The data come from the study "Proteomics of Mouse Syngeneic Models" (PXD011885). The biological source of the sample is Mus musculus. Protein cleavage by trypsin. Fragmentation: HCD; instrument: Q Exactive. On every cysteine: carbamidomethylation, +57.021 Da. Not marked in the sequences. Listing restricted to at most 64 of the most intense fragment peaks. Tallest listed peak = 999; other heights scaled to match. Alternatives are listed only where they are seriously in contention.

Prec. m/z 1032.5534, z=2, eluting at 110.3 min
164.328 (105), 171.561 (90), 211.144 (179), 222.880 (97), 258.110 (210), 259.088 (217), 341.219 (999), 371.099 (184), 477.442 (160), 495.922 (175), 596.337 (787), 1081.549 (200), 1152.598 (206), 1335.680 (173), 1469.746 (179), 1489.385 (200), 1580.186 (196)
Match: PLLTGLMWAQQGATPGTPPK
Match confidence: 90%
Mass error: +2.4 ppm
Backbone bonds with an ion: 6 of 19
Protein: Mannosyl-oligosaccharide glucosidase (Mogs, Q80UM7)
Position in protein: 112-131
Organism: Mus musculus
Neutral mass: 2063.092 Da
Stretches of unproven order: P1-L2, L3-L6, M7-W8, Q10-T14, P15-T17, P18-K20
Identified fragments: b2 at 211.144, y3 at 341.219, y6 at 596.337, y11 at 1081.549, y12 at 1152.598, y14 at 1469.746